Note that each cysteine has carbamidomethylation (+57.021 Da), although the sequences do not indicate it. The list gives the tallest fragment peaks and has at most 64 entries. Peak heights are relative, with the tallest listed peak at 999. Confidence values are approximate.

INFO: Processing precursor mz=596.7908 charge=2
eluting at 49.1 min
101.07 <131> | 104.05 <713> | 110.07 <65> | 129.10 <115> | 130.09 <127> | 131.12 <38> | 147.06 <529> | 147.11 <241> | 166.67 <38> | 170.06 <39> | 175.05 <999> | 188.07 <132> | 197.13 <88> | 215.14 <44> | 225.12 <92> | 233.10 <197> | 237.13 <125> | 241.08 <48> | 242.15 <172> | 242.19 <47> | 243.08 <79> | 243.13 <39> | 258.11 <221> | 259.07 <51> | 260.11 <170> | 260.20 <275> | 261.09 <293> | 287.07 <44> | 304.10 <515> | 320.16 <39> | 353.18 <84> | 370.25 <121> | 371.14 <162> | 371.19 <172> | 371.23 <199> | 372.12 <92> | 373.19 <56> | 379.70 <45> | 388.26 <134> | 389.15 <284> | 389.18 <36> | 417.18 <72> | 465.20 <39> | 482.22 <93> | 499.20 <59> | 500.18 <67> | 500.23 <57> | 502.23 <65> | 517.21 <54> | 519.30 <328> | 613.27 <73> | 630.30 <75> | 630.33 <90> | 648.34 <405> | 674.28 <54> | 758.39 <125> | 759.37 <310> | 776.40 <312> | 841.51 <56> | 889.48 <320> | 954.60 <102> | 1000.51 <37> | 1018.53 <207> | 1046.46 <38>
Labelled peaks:
147.11	y1 +K
260.20	y2 +L
388.26	y3 +Q
519.30	y4 +M
648.34	y5 +E
776.40	y6 +Q
889.48	y7 +I
1018.53	y8 +E
175.05	b1 +[+43.0058]-M
304.10	b2 +E
417.18	b3 +I
674.28	b5 +QE
1046.46	b8 +MQL
129.10	y1-H2O
130.09	y1-NH3
242.19	y2-H2O
370.25	y3-H2O
371.23	y3-NH3
630.33	y5-H2O
758.39	y6-H2O
759.37	y6-NH3
379.70	y6-H2O^2+
1000.51	y8-H2O
147.06	a1
389.18	a3
215.14	int. EI-CO
225.12	int. EI-H2O
233.10	int. EM-CO
242.15	int. IQ
243.08	int. EM-H2O
243.13	int. EI
258.11	int. QE
260.11	int. MQ
261.09	int. EM
353.18	int. EIQ-H2O
371.14	int. QEM-H2O
371.19	int. EIQ
373.19	int. MQL
389.15	int. QEM
500.23	int. EIQE
502.23	int. IQEM
517.21	int. QEMQ
101.07	imm(Q)
104.05	imm(M)
Ranking: {"[+43.0058]-MEIQEMQLK": "50%", "[+43.0058]-MELQEMQLK": "50%"}
These differ only by I and L, which have the same mass.

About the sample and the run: Material from Homo sapiens was analysed. Recorded for this sample: clinical group: histologically normal; time: adult; material: esophagus; extract: basic reversed-phase peptide fractionation; method: basic reversed-phase fractionation, LTQ Orbitrap Velos; fraction: 02. Proteins were digested with trypsin. Dissociation method: HCD.